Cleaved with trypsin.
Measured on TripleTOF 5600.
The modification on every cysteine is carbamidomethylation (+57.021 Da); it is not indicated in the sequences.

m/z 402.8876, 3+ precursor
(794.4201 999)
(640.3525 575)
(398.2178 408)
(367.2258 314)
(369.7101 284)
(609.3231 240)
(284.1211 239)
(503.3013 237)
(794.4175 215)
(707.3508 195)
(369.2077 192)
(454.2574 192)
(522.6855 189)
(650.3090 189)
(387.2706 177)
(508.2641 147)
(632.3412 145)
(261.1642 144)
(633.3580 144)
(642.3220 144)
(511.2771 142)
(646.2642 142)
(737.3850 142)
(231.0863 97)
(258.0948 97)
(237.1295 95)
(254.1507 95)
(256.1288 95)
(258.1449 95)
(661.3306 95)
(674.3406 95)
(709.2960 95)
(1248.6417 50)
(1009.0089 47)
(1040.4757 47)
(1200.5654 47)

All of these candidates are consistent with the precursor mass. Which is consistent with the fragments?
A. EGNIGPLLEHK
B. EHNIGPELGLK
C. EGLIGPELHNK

Option C.

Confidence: 99%
Ions assigned: y3 (398.2178), y5 (640.3525), y6 (737.3850), y6++ (369.2077), y7 (794.4175), y8++ (454.2574)